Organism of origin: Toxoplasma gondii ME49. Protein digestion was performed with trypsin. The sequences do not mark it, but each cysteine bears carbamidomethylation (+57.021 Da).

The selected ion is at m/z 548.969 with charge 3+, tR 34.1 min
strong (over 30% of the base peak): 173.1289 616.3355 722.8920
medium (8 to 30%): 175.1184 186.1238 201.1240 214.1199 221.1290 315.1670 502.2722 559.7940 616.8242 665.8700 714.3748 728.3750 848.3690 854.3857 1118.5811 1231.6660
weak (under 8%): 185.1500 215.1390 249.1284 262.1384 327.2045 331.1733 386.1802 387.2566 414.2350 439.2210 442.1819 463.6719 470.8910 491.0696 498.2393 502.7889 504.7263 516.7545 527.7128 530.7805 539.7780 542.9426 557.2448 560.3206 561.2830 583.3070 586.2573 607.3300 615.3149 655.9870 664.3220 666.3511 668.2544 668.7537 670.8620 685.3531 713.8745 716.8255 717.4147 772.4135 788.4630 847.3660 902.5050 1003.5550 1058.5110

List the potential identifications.
TVNVIDTNASKDIVR (confidence 0.99)

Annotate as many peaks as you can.
- 173.1289: a2
- 175.1184: y1
- 186.1238: internal-VN-CO
- 201.1240: b2
- 214.1199: internal-VN
- 315.1670: b3
- 327.2045: internal-NVI
- 414.2350: b4
- 559.7940: y10²⁺
- 607.3300: y11-H2O²⁺
- 616.3355: y11²⁺
- 665.8700: y12²⁺
- 714.3748: y13-NH3²⁺
- 722.8920: y13²⁺
- 788.4630: y7
- 902.5050: y8
- 1003.5550: y9
- 1118.5811: y10
- 1231.6660: y11

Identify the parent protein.
pyruvate carboxylase (TGME49_284190, S8F846), residues 1299 to 1313.

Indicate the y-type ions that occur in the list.
y1, y7, y8, y9, y10, y11, y12 and y13.

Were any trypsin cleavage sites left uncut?
It contains 1, located after K11.

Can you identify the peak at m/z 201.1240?
What appears at m/z 201.1240 is b2, namely the first 2 residues (TV), charge 1+.